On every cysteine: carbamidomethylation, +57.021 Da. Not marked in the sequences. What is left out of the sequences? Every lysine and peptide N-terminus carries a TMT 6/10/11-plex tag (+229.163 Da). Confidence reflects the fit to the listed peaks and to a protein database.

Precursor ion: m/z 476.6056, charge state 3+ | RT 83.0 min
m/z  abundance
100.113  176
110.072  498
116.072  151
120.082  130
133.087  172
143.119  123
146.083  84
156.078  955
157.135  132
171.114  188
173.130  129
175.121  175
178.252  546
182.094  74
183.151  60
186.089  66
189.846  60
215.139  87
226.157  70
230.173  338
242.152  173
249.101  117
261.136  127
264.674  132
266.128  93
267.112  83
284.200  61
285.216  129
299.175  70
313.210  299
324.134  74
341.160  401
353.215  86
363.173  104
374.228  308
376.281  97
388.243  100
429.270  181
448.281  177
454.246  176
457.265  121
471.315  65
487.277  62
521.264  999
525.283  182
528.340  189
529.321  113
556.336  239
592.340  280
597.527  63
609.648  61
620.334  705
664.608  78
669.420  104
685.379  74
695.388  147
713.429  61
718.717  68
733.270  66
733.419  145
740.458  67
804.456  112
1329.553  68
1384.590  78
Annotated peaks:
y1 +H 156.078
y3 +GQ 341.160
y4 +I 454.246
y5 +A 525.283
y7 +AV 695.388
b2 +SG 374.228
b3 +M(ox) 521.264
b4 +V 620.334
b5 +I 733.419
b6 +A 804.456
y2-H2O 266.128
y2-NH3 267.112
y3-NH3 324.134
b3-CH4SO 457.265
b4-CH4SO 556.336
b5-CH4SO 669.420
b6-CH4SO 740.458
a4 592.340
int. AV-CO 143.119
int. AV 171.114
int. GQ 186.089
int. AVA 242.152
int. VIA 284.200
int. IGQ 299.175
imm. H 110.072
tag ion 230.173
Candidates:
1) SGM(ox)VIAVAIGQH [99%]
Calculated monoisotopic mass: 1426.7805 Da | Precursor mass error: +10.1 ppm | Bond coverage: 9 of 11 | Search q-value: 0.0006 | Protein: GTPase HflX (hflX, B8FWD8) | Residues: 58-69

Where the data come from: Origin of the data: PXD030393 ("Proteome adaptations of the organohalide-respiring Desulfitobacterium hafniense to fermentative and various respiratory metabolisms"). Sampled organism(s): Desulfitobacterium hafniense DCB-2. Sample details: strain: DCB-2; material: cells; extract: OFF-Gel peptide fraction; fraction: 10. The digest was prepared with trypsin. Spectra were acquired by HCD fragmentation; the instrument was Orbitrap Fusion Lumos.